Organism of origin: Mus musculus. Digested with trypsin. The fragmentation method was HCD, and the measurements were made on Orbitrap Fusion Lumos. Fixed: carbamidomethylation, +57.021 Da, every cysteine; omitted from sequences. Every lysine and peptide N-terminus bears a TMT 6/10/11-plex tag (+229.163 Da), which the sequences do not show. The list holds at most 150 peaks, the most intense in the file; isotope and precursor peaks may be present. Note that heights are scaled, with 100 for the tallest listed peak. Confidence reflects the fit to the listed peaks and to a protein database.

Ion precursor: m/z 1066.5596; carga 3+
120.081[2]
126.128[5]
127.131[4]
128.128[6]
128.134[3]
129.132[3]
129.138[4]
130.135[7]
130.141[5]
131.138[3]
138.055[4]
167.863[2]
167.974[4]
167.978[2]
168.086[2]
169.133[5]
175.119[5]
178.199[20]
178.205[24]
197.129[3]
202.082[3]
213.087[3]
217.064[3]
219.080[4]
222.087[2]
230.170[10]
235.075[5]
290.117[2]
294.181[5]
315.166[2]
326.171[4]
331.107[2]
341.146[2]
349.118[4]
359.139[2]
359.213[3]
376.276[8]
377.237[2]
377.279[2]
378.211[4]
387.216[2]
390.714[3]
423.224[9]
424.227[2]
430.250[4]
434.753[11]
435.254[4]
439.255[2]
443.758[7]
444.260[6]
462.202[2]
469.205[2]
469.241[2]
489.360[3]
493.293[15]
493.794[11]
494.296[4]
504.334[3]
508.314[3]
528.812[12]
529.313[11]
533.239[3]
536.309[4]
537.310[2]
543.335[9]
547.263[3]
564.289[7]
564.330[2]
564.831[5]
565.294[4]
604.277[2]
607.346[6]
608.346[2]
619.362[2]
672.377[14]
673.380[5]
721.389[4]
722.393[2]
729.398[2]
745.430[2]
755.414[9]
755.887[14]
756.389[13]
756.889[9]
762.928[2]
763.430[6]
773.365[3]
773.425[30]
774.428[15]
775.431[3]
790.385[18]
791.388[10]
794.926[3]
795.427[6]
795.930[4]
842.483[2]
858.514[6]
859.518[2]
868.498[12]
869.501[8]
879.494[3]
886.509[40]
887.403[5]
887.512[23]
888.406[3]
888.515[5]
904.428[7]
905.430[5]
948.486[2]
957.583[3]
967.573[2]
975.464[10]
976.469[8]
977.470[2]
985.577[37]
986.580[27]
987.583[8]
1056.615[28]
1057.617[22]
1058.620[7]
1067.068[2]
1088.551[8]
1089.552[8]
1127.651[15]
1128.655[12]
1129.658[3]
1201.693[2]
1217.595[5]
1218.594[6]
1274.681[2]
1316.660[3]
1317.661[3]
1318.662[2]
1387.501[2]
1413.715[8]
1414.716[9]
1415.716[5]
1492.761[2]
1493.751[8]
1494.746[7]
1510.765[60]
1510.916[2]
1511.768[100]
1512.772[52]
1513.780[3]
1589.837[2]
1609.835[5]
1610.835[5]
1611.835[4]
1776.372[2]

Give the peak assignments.
120.081 [immonium F], 126.128 [reporter], 127.131 [reporter], 128.128 [reporter], 128.134 [reporter], 129.132 [reporter], 129.138 [reporter], 130.135 [reporter], 130.141 [reporter], 131.138 [reporter], 169.133 [VP-CO internal], 175.119 [y1], 197.129 [VP internal], 202.082 [SN internal], 217.064 [M(+15.99)S-H2O internal], 219.080 [AM(+15.99) internal], 230.170 [tag ion], 235.075 [M(+15.99)S internal], 290.117 [AAM(+15.99) internal], 294.181 [VPP internal], 315.166 [SNL internal], 326.171 [PVE internal], 331.107 [M(+15.99)SN-H2O internal], 341.146 [NPE internal], 349.118 [M(+15.99)SN internal], 359.213 [b1], 423.224 [PPVE internal], 424.227 [PPVE internal isotope], 430.250 [b2], 439.255 [PVEL internal], 462.202 [M(+15.99)SNL internal], 469.205 [PENQ internal], 536.309 [PPVEL internal], 537.310 [PPVEL internal isotope], 543.335 [b3], 547.263 [y4-NH3], 564.289 [y4], 565.294 [y4 isotope], 607.346 [PPVELA internal], 608.346 [PPVELA internal isotope], 672.377 [b4], 673.380 [b4 isotope], 745.430 [a5], 755.414 [b5-H2O], 755.887 [y13 2+], 756.389 [y13 2+ isotope], 756.889 [y13 2+ 2nd isotope], 773.365 [y6-NH3], 773.425 [b5], 774.428 [b5 isotope], 775.431 [b5 2nd isotope], 790.385 [y6], 791.388 [y6 isotope], 858.514 [a6], 859.518 [a6 isotope], 868.498 [b6-H2O], 869.501 [b6-H2O isotope], 886.509 [b6], 887.403 [y7-NH3], 887.512 [b6 isotope], 888.406 [y7-NH3 isotope], 888.515 [b6 2nd isotope], 904.428 [y7], 905.430 [y7 isotope], 957.583 [a7], 967.573 [b7-H2O], 975.464 [y8], 976.469 [y8 isotope], 977.470 [y8 2nd isotope], 985.577 [b7], 986.580 [b7 isotope], 987.583 [b7 2nd isotope], 1056.615 [b8], 1057.617 [b8 isotope], 1058.620 [b8 2nd isotope], 1088.551 [y9], 1089.552 [y9 isotope], 1127.651 [b9], 1128.655 [b9 isotope], 1129.658 [b9 2nd isotope], 1217.595 [y10], 1218.594 [y10 isotope], 1274.681 [b10], 1316.660 [y11], 1317.661 [y11 isotope], 1318.662 [y11 2nd isotope], 1413.715 [y12], 1414.716 [y12 isotope], 1415.716 [y12 2nd isotope], 1492.761 [y13-H2O], 1493.751 [y13-NH3], 1494.746 [y13-NH3 isotope], 1510.765 [y13], 1511.768 [y13 isotope], 1512.772 [y13 2nd isotope], 1513.780 [y13 3rd isotope], 1609.835 [y14], 1610.835 [y14 isotope], 1611.835 [y14 2nd isotope]

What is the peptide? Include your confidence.
EAIETIVAAM(+15.99)SNLVPPVELANPENQFR
Assignment confidence: 99%

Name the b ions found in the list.
b1, b2, b3, b4, b5, b6, b7, b8, b9 and b10.

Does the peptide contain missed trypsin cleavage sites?
The peptide contains none.

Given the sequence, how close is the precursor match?
Error in ppm: -2.2 (calculated m/z 1066.5620).